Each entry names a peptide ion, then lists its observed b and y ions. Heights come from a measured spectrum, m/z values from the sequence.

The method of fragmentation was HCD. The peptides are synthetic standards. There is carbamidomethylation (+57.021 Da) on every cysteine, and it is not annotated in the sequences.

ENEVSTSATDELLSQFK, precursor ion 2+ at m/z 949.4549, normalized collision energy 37
m/z=147.113, I=143 [y1] | m/z=244.093, I=999 [b2] | m/z=294.181, I=453 [y2] | m/z=373.135, I=831 [b3] | m/z=422.240, I=157 [y3] | m/z=472.204, I=41 [b4] | m/z=509.272, I=902 [y4] | m/z=559.236, I=20 [b5]
m/z=622.356, I=408 [y5] | m/z=735.440, I=207 [y6] | m/z=864.483, I=177 [y7] | m/z=979.509, I=102 [y8] | m/z=1080.557, I=191 [y9] | m/z=1151.594, I=94 [y10] | m/z=1238.626, I=122 [y11] | m/z=1339.674, I=67 [y12]
m/z=1426.706, I=157 [y13] | m/z=1525.774, I=51 [y14]

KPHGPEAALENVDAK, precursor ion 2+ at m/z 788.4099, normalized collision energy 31
m/z=147.113, I=19 [y1] | m/z=218.150, I=49 [y2] | m/z=226.155, I=30 [b2] | m/z=333.177, I=26 [y3] | m/z=363.214, I=7 [b3] | m/z=420.235, I=7 [b4] | m/z=546.288, I=13 [y5] | m/z=572.791, I=8 [b11 2+]
m/z=607.307, I=4 [y12 2+] | m/z=622.325, I=6 [b12 2+] | m/z=675.331, I=5 [y6] | m/z=675.836, I=200 [y13 2+] | m/z=679.839, I=14 [b13 2+] | m/z=715.357, I=22 [b14 2+] | m/z=717.368, I=6 [b7] | m/z=724.362, I=39 [y14 2+]
m/z=788.405, I=999 [b8] | m/z=788.415, I=999 [y7] | m/z=901.489, I=6 [b9] | m/z=1144.575, I=5 [b11] | m/z=1156.584, I=21 [y11] | m/z=1213.606, I=36 [y12] | m/z=1243.643, I=5 [b12] | m/z=1350.665, I=18 [y13]
m/z=1358.670, I=13 [b13]

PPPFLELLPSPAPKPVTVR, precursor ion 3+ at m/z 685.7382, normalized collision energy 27
m/z=175.119, I=103 [y1] | m/z=195.113, I=126 [b2] | m/z=398.756, I=390 [y7 2+] | m/z=439.234, I=45 [b4] | m/z=482.801, I=546 [y9 2+] | m/z=526.317, I=38 [y10 2+] | m/z=552.318, I=69 [b5] | m/z=571.356, I=442 [y5]
m/z=574.843, I=889 [y11 2+] | m/z=631.385, I=247 [y12 2+] | m/z=681.361, I=234 [b6] | m/z=687.927, I=146 [y13 2+] | m/z=699.451, I=51 [y6] | m/z=752.448, I=232 [y14 2+] | m/z=794.445, I=215 [b7] | m/z=796.504, I=612 [y7]
m/z=808.990, I=280 [y15 2+] | m/z=867.541, I=85 [y8] | m/z=882.525, I=92 [y16 2+] | m/z=907.529, I=593 [b8] | m/z=931.051, I=999 [y17 2+] | m/z=964.594, I=253 [y9] | m/z=979.577, I=208 [y18 2+] | m/z=1051.626, I=97 [y10]
m/z=1091.614, I=184 [b10] | m/z=1148.679, I=467 [y11] | m/z=1259.703, I=181 [b12] | m/z=1261.763, I=31 [y12]

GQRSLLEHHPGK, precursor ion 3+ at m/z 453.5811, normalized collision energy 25
m/z=147.113, I=400 [y1] | m/z=204.134, I=168 [y2] | m/z=288.156, I=360 [y5 2+] | m/z=301.187, I=821 [y3] | m/z=409.219, I=145 [y7 2+] | m/z=429.220, I=138 [b4] | m/z=438.246, I=262 [y4] | m/z=461.249, I=341 [b8 2+]
m/z=529.778, I=999 [b9 2+] | m/z=542.305, I=265 [b5] | m/z=575.305, I=322 [y5] | m/z=606.815, I=366 [b11 2+] | m/z=655.389, I=135 [b6] | m/z=704.347, I=220 [y6] | m/z=784.431, I=259 [b7] | m/z=921.490, I=396 [b8]

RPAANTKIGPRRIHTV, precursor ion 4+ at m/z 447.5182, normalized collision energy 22
m/z=118.086, I=15 [y1] | m/z=219.134, I=28 [y2] | m/z=254.161, I=34 [b2] | m/z=255.643, I=18 [b5 2+] | m/z=306.167, I=36 [b6 2+] | m/z=325.198, I=120 [b3] | m/z=370.214, I=55 [b7 2+] | m/z=392.916, I=29 [y10 3+]
m/z=396.235, I=160 [b4] | m/z=426.598, I=210 [y11 3+] | m/z=426.756, I=38 [b8 2+] | m/z=440.265, I=125 [b12 3+] | m/z=464.613, I=89 [y12 3+] | m/z=468.280, I=151 [y8 2+] | m/z=477.960, I=33 [b13 3+] | m/z=510.278, I=172 [b5]
m/z=511.971, I=40 [y14 3+] | m/z=523.646, I=40 [b14 3+] | m/z=524.822, I=999 [y9 2+] | m/z=544.322, I=166 [y15 3+] | m/z=557.329, I=51 [b15 3+] | m/z=588.870, I=255 [y10 2+] | m/z=611.326, I=147 [b6] | m/z=639.394, I=207 [y11 2+]
m/z=696.415, I=66 [y12 2+] | m/z=815.979, I=29 [y15 2+]

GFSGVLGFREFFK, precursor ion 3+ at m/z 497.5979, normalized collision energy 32
m/z=147.113, I=287 [y1] | m/z=205.097, I=303 [b2] | m/z=292.129, I=47 [b3] | m/z=294.181, I=156 [y2] | m/z=437.235, I=16 [y6 2+] | m/z=441.250, I=54 [y3] | m/z=465.745, I=165 [y7 2+] | m/z=522.287, I=514 [y8 2+]
m/z=570.292, I=25 [y4] | m/z=571.821, I=160 [y9 2+] | m/z=600.332, I=389 [y10 2+] | m/z=643.848, I=999 [y11 2+] | m/z=717.382, I=19 [y12 2+] | m/z=726.393, I=50 [y5] | m/z=873.462, I=77 [y6] | m/z=930.483, I=556 [y7]
m/z=1043.567, I=285 [y8]

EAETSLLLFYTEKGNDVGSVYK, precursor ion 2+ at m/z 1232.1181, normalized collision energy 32
m/z=147.113, I=140 [y1] | m/z=201.087, I=186 [b2] | m/z=310.176, I=660 [y2] | m/z=330.130, I=227 [b3] | m/z=431.177, I=117 [b4] | m/z=496.277, I=235 [y4] | m/z=518.209, I=235 [b5] | m/z=553.298, I=478 [y5]
m/z=631.293, I=572 [b6] | m/z=652.366, I=607 [y6] | m/z=744.377, I=446 [b7] | m/z=767.393, I=125 [y7] | m/z=803.891, I=142 [y14 2+] | m/z=881.436, I=128 [y8] | m/z=916.975, I=146 [y16 2+] | m/z=938.458, I=692 [y9]
m/z=1004.530, I=115 [b9] | m/z=1066.553, I=413 [y10] | m/z=1067.557, I=224 [y19 2+] | m/z=1167.593, I=189 [b10] | m/z=1167.597, I=189 [y21 2+] | m/z=1195.595, I=310 [y11] | m/z=1296.643, I=669 [y12] | m/z=1459.706, I=999 [y13]
m/z=1606.775, I=826 [y14] | m/z=1719.859, I=785 [y15] | m/z=1811.870, I=104 [b16] | m/z=1832.943, I=221 [y16]

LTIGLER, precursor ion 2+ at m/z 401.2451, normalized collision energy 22
m/z=175.119, I=33 [y1] | m/z=215.139, I=381 [b2] | m/z=294.179, I=160 [y5 2+] | m/z=304.162, I=24 [y2] | m/z=328.223, I=2 [b3] | m/z=344.703, I=31 [y6 2+] | m/z=385.245, I=9 [b4] | m/z=417.246, I=51 [y3]
m/z=474.267, I=557 [y4] | m/z=587.351, I=999 [y5] | m/z=688.399, I=326 [y6]

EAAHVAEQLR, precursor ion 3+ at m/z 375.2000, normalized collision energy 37
m/z=175.119, I=999 [y1] | m/z=201.087, I=57 [b2] | m/z=288.203, I=682 [y2] | m/z=416.262, I=573 [y3] | m/z=426.738, I=41 [y7 2+] | m/z=545.304, I=326 [y4] | m/z=616.341, I=586 [y5] | m/z=715.410, I=466 [y6]

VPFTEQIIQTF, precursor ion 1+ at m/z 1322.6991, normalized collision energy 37
m/z=166.086, I=132 [y1] | m/z=197.128, I=636 [b2] | m/z=267.134, I=41 [y2] | m/z=344.197, I=322 [b3] | m/z=395.193, I=111 [y3] | m/z=445.245, I=405 [b4] | m/z=574.287, I=610 [b5] | m/z=702.346, I=999 [b6]
m/z=815.430, I=221 [b7] | m/z=928.514, I=31 [b8]

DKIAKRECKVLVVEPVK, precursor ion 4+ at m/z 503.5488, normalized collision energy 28
m/z=147.113, I=288 [y1] | m/z=244.129, I=120 [b2] | m/z=286.176, I=44 [y5 2+] | m/z=343.234, I=400 [y3] | m/z=357.213, I=67 [b3] | m/z=377.210, I=37 [b9 3+] | m/z=392.252, I=63 [y7 2+] | m/z=410.233, I=282 [b10 3+]
m/z=433.916, I=48 [y11 3+] | m/z=441.787, I=37 [y8 2+] | m/z=447.927, I=372 [b11 3+] | m/z=472.277, I=296 [y4] | m/z=480.950, I=685 [b12 3+] | m/z=513.973, I=106 [b13 3+] | m/z=552.327, I=311 [y14 3+] | m/z=556.987, I=179 [b14 3+]
m/z=565.311, I=244 [b9 2+] | m/z=571.345, I=637 [y5] | m/z=589.338, I=382 [b15 3+] | m/z=590.022, I=999 [y15 3+] | m/z=614.845, I=270 [b10 2+] | m/z=622.361, I=67 [b16 3+] | m/z=670.413, I=391 [y6] | m/z=671.387, I=256 [b11 2+]
m/z=720.921, I=207 [b12 2+] | m/z=770.456, I=69 [b13 2+] | m/z=783.497, I=257 [y7] | m/z=834.977, I=152 [b14 2+]

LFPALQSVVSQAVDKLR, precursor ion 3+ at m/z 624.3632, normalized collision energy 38
m/z=175.119, I=846 [y1] | m/z=261.160, I=566 [b2] | m/z=288.203, I=172 [y2] | m/z=416.298, I=560 [y3] | m/z=458.764, I=88 [y8 2+] | m/z=531.325, I=487 [y4] | m/z=557.833, I=72 [y10 2+] | m/z=630.393, I=463 [y5]
m/z=665.378, I=161 [y12 2+] | m/z=670.392, I=73 [b6] | m/z=701.430, I=635 [y6] | m/z=805.965, I=129 [y15 2+] | m/z=829.489, I=245 [y7] | m/z=916.521, I=999 [y8] | m/z=1015.589, I=725 [y9] | m/z=1114.658, I=176 [y10]
m/z=1201.690, I=452 [y11] | m/z=1329.749, I=135 [y12]

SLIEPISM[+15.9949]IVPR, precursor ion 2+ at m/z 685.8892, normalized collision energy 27
m/z=175.119, I=17 [y1] | m/z=201.123, I=414 [b2] | m/z=272.172, I=251 [y2] | m/z=314.207, I=319 [b3] | m/z=359.699, I=15 [y6 2+] | m/z=371.240, I=64 [y3] | m/z=416.241, I=17 [y7 2+] | m/z=443.250, I=177 [b4]
m/z=464.768, I=684 [y8 2+] | m/z=484.324, I=31 [y4] | m/z=529.289, I=64 [y9 2+] | m/z=540.303, I=13 [b5] | m/z=585.831, I=25 [y10 2+] | m/z=631.360, I=28 [y5] | m/z=642.373, I=3 [y11 2+] | m/z=653.387, I=11 [b6]
m/z=718.392, I=121 [y6] | m/z=740.419, I=8 [b7] | m/z=831.476, I=39 [y7] | m/z=887.454, I=7 [b8] | m/z=928.528, I=999 [y8] | m/z=1000.538, I=15 [b9] | m/z=1057.571, I=294 [y9] | m/z=1099.607, I=17 [b10]
m/z=1170.655, I=74 [y10]